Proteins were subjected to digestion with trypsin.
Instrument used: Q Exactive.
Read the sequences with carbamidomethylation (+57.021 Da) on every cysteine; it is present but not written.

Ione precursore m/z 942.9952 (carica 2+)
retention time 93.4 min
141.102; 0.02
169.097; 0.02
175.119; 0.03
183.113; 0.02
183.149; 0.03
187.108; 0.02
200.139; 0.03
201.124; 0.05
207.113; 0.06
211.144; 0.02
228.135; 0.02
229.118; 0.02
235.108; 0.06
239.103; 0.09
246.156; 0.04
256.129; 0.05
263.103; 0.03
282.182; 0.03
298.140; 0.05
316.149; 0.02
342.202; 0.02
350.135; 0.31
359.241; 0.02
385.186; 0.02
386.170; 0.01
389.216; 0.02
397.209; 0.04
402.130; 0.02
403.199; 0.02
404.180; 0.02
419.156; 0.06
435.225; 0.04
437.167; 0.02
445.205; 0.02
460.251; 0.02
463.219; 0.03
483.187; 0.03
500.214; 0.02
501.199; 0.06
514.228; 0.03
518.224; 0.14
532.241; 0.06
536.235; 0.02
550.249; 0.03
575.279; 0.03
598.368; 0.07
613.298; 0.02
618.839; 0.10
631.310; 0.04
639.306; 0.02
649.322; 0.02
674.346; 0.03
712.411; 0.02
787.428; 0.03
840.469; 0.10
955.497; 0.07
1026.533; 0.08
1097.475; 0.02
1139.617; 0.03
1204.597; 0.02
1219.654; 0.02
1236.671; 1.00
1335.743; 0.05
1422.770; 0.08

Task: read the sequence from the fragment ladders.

The neutral mass calculated from the precursor m/z 942.9952 and charge 2+ is 1883.976 Da.

Here is the y series, read from the C-terminus and starting from water plus a proton (19.018):
y1 175.119: +156.101 = R
y2 246.156: +71.037 = A
y3 359.241: +113.085 = L/I
y(n) 598.368: +239.127 = residues left unassigned
y(n) 712.411: +114.043 = N
y(n) 840.469: +128.058 = Q
y(n) 955.497: +115.028 = D
y(n) 1026.533: +71.036 = A
y(n) 1139.617: +113.084 = L/I
y(n) 1236.671: +97.054 = P
y(n) 1335.743: +99.072 = V
y(n) 1422.770: +87.027 = S
Last y -> MH+ (whole peptide): 462.21 = residues left unassigned

Stepping through the b ions from the N-terminus, beginning from a proton (1.007):
b2 235.108: +234.101 = a gap that fits A + Y, or F + S, or H + P (order open)
b3 350.135: +115.027 = D
b4 463.219: +113.084 = L/I
b5 550.249: +87.030 = S
b6 649.322: +99.073 = V

Sequence with mass gaps: <gap 234.101>DLSVPLADQN<gap 239.127>LAR. L stands for leucine or isoleucine, which have the same mass.

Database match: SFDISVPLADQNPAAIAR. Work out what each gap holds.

234.101 = SF (calculated 234.100)
239.127 = PAA (calculated 239.127)
Calculated mass 1883.974 Da; observed 1883.976 Da.

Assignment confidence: 99%
Peak labels:
175.119,y(1)
246.156,y(2)
359.241,y(3)
598.368,y(6)
712.411,y(7)
840.469,y(8)
955.497,y(9)
1026.533,y(10)
1139.617,y(11)
1236.671,y(12)
618.839,y(12)(2+)
1335.743,y(13)
1422.770,y(14)
235.108,b(2)
350.135,b(3)
463.219,b(4)
550.249,b(5)
649.322,b(6)
1219.654,y(12)-NH3
445.205,b(4)-H2O
532.241,b(5)-H2O
631.310,b(6)-H2O
207.113,a(2)
435.225,a(4)
141.102,internal PA-CO
169.097,internal PA
183.113,internal IS-H2O
183.149,internal PL-CO
187.108,internal SV
201.124,internal IS
211.144,internal PL
229.118,internal DI
263.103,internal FD
282.182,internal PLA
298.140,internal DIS-H2O
316.149,internal DIS
397.209,internal PLAD
639.306,internal PLADQN